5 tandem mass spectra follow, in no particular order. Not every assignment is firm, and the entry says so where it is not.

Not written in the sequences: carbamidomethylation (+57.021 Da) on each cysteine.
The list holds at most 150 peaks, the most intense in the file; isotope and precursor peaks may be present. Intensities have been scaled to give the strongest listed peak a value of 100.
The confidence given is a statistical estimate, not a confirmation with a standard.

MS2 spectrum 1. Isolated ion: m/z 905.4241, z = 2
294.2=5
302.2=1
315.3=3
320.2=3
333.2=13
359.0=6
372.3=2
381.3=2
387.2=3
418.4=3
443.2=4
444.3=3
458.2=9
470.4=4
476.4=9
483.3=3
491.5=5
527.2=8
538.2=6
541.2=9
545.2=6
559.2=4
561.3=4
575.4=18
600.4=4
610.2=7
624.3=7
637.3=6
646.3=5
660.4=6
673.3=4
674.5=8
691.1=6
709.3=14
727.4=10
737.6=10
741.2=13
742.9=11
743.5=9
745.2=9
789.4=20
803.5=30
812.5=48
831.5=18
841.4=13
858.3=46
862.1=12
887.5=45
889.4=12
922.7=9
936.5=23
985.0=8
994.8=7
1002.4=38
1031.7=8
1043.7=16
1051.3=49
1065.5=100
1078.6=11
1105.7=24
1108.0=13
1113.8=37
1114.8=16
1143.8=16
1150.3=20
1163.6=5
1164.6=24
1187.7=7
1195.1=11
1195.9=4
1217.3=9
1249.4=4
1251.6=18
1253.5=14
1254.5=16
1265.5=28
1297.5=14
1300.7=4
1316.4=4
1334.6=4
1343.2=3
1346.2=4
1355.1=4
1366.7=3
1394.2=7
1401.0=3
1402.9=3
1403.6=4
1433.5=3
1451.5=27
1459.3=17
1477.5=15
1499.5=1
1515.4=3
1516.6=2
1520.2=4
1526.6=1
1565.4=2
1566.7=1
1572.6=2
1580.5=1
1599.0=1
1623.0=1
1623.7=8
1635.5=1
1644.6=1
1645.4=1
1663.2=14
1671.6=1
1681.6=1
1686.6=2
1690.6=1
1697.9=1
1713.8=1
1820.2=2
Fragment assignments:
y3 +GEK: 333.2
y4 +E(+14.02): 476.4
y5 +V: 575.4
y6 +V: 674.5
y7 +D: 789.4
y8 +F: 936.5
y9 +E: 1065.5
y10 +V: 1164.6
y11 +T: 1265.5
y13 +GE: 1451.5
y15 +GD: 1623.7
y15++: 812.5
y16++ +V: 862.1
b4: 359.0
b6 +GE: 545.2
b7 +T: 646.3
b8 +V: 745.2
b13: 1334.6
b14 +E(+14.02): 1477.5
y3-H2O: 315.3
y4-H2O: 458.2
y13-H2O: 1433.5
y15-H2O++: 803.5
b6-H2O: 527.2
b8-H2O: 727.4
Potential peptides: {"SVGDGETVEFDVVE(+14.02)GEK": 0.85}
Monoisotopic mass: 1808.8316 Da
Precursor error: +1.1 ppm
Order taken from the database: G3-D4, G5-E6, G15-K17

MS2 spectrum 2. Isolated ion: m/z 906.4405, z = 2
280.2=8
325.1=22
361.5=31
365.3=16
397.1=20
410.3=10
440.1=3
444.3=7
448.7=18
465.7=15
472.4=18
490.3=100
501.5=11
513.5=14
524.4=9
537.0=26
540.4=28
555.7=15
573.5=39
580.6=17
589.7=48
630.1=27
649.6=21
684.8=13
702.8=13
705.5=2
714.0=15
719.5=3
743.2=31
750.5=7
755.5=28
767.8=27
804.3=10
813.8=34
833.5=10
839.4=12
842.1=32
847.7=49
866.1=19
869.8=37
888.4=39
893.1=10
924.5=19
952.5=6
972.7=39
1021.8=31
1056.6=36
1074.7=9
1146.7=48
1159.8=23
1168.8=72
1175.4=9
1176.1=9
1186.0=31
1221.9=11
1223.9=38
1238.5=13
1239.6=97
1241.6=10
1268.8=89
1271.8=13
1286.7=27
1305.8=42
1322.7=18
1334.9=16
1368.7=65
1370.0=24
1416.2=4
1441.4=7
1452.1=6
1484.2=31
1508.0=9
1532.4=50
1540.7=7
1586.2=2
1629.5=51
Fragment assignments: -
Potential peptides: not identified

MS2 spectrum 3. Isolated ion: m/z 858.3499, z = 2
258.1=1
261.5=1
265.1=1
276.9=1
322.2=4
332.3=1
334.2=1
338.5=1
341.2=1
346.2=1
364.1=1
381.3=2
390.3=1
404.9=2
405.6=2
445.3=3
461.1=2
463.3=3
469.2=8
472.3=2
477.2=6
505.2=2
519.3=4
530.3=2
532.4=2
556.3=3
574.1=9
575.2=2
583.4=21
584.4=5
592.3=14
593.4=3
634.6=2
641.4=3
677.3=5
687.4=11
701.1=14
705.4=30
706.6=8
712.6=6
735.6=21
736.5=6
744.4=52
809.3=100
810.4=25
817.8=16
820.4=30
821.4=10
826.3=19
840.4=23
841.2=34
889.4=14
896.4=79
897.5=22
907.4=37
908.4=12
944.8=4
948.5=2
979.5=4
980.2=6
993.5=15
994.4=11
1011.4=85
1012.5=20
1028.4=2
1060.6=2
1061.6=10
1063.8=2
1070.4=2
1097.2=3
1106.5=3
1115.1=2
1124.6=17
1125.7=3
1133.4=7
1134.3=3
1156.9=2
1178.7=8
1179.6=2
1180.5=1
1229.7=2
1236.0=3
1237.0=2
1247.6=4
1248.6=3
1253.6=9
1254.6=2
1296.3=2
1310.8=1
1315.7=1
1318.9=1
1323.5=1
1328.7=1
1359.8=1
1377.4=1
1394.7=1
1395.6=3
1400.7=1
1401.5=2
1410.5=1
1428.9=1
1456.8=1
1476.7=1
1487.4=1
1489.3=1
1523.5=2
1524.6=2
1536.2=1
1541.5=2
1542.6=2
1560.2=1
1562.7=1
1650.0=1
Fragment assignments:
y3 +MM(+31.99)R: 469.2
y4 +N: 583.4
y6 +PE: 809.3
y7 +S: 896.4
y8 +D: 1011.4
y9 +I: 1124.6
y10 +E: 1253.6
y11++ +M(+15.99): 701.1
y12++ +S: 744.4
b4: 463.3
b5 +E: 592.3
b6 +I: 705.4
b7 +D: 820.4
b8 +S: 907.4
b10 +PE: 1133.4
b11 +N: 1247.6
b13 +MM(+31.99): 1541.5
y8-H2O: 993.5
y9-H2O: 1106.5
y12-H2O++: 735.6
b4-H2O: 445.3
b5-H2O: 574.1
b6-H2O: 687.4
b8-H2O: 889.4
a6: 677.3
b5-H2O isotope: 575.2
y4 isotope: 584.4
b5 isotope: 593.4
b6 isotope: 706.6
y6 isotope: 810.4
b7 isotope: 821.4
y7 isotope: 897.5
b8 isotope: 908.4
y8 isotope: 1012.5
y9 isotope: 1125.7
b10 isotope: 1134.3
b11 isotope: 1248.6
y10 isotope: 1254.6
b13 isotope: 1542.6
Potential peptides: {"DISM(+15.99)EIDSPENMM(+31.99)R": 0.50, "DISM(+15.99)EIDSPENM(+31.99)MR": 0.40}
The fragments leave the site open.

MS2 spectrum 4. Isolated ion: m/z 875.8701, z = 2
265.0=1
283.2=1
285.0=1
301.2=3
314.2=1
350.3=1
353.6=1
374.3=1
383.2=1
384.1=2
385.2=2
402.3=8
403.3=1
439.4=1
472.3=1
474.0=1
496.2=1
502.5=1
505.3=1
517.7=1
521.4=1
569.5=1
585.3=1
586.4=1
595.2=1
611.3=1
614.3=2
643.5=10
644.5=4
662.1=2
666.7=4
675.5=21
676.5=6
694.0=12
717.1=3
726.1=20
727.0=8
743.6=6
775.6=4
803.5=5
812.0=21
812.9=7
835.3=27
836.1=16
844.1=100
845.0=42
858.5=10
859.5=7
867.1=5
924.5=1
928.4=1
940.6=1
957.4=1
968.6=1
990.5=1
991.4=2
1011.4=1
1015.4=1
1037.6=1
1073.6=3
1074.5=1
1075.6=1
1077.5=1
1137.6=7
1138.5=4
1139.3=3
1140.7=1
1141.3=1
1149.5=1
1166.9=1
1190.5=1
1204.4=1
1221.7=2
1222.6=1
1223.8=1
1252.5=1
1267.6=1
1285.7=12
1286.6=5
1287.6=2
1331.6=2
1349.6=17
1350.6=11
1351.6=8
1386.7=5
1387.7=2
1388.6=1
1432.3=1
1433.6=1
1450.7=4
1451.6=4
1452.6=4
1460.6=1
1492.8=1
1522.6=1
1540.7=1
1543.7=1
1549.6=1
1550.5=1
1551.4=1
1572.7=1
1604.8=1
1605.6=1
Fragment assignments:
y8: 1137.6
y10 +PD: 1349.6
y10++: 675.5
y11 +T: 1450.7
y11++: 726.1
y12++ +V: 775.6
b3 +NSV: 301.2
b4 +T: 402.3
b4-NH3: 385.2
a11: 1285.7
precursor-H2O++: 867.1
b4 isotope: 403.3
y10 isotope: 1350.6
y11 isotope: 1451.6
Potential peptides: {"NSVTPDMM(+31.99)EEM(+15.99)YKK": 0.20, "NSVTPDM(+15.99)MEEM(+31.99)YKK": 0.15}
The fragments leave the site open.

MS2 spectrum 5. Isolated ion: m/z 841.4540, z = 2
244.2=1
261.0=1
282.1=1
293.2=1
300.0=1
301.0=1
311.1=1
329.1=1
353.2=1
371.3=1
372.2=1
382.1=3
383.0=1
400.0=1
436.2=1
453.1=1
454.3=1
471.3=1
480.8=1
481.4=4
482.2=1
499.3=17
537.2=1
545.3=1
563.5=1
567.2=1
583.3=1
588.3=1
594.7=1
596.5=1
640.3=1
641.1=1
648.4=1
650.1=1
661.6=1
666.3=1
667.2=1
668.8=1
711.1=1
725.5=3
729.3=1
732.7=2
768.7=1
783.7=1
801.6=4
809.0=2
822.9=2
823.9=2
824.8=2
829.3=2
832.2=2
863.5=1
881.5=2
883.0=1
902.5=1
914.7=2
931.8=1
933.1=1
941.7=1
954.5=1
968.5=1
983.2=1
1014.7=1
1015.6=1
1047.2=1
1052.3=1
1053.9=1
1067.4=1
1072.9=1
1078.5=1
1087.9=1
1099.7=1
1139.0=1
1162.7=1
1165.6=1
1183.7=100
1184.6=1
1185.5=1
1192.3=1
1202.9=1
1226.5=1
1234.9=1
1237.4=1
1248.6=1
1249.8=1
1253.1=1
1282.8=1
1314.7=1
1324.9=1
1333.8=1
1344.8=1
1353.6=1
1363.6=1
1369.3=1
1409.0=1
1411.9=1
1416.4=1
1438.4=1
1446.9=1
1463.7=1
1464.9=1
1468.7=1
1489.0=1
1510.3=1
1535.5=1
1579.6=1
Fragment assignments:
y7: 801.6
y11: 1183.7
b5: 499.3
b4-H2O: 382.1
b5-H2O: 481.4
b4-H2O isotope: 383.0
y11 isotope: 1184.6
Potential peptides: {"EAQAVPATLPE(+14.02)LEATK": 0.20, "EAQAVPATLPELE(+14.02)ATK": 0.20}
The fragments leave the site open.

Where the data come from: This sample is of Homo sapiens origin. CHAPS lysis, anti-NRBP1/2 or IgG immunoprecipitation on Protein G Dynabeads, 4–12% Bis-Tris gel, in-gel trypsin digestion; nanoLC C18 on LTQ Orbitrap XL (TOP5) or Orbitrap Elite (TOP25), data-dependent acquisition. For digestion, trypsin was used. Fragments were measured at unit resolution, so match them within 0.5 m/z.